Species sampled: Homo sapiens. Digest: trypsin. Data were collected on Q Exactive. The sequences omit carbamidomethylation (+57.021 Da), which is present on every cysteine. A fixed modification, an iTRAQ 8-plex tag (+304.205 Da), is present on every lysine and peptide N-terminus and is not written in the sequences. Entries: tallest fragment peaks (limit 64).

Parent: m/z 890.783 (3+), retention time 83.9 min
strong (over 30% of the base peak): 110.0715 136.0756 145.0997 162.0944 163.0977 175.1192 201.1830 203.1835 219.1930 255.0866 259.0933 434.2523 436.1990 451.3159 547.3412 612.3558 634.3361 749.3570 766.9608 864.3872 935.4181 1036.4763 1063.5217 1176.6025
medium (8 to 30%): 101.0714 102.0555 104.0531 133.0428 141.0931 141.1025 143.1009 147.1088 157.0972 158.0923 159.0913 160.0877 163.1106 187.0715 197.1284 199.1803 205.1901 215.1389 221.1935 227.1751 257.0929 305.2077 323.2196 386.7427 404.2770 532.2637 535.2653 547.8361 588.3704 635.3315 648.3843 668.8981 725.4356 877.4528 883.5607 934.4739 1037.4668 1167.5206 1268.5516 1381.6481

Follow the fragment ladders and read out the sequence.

Taking the precursor at m/z 890.783 with its charge of 3+, we get a neutral mass of 2669.327 Da.

The y series is read from the C-terminus and starts from water plus a proton (19.018):
y1 175.1192: +156.1014 = R
y3 436.1990: +261.0798 = a gap that fits C(+57.02) + T, or M(+15.99) + N (order open)
y4 535.2653: +99.0663 = V
y5 634.3361: +99.0708 = V
y6 749.3570: +115.0209 = D
y7 864.3872: +115.0302 = D
y8 935.4181: +71.0309 = A
y9 1036.4763: +101.0582 = T
y10 1167.5206: +131.0443 = M
y11 1268.5516: +101.0310 = T
y12 1381.6481: +113.0965 = L/I
From the end of the y ladder to the whole peptide (MH+): 1288.69 = an unread stretch

Beginning at a proton (1.007), read the b ions from the N-terminus:
b1 434.2523: +433.2450 = E with the terminal +304.21
b2 547.3412: +113.0889 = L/I
b3 648.3843: +101.0431 = T
b5 877.4528: +229.0685 = a gap that fits D + N (order open)
b6 934.4739: +57.0211 = G
b7 1063.5217: +129.0478 = E
b8 1176.6025: +113.0808 = L/I

Given the precursor mass, the b ion at 1176.6025 and the y ion at 1381.6481 break bonds that are 113.09 apart: L/I

These steps get as far as ELT[229.0685]GELLLTMTADDVV[261.0798]R, leaving the gaps open. Leu and Ile weigh the same, so both are written L.

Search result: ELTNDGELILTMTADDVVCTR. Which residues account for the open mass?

229.0685 Da is ND, whose residues add up to 229.070.
261.0798 Da is C(cam)T, whose residues add up to 261.078.
The whole peptide comes to 2669.319 Da, against 2669.327 measured.

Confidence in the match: 99%
Peaks accounted for: y1 at 175.1192; y3 at 436.1990; y4 at 535.2653; y5 at 634.3361; y6 at 749.3570; y7 at 864.3872; y8 at 935.4181; y9 at 1036.4763; y10 at 1167.5206; y11 at 1268.5516; y12 at 1381.6481; b1 at 434.2523; b2 at 547.3412; b3 at 648.3843; b5 at 877.4528; b6 at 934.4739; b7 at 1063.5217; b8 at 1176.6025; y1-NH3 at 158.0923; Imm-E at 102.0555; Imm-M at 104.0531; Imm-C(cam) at 133.0428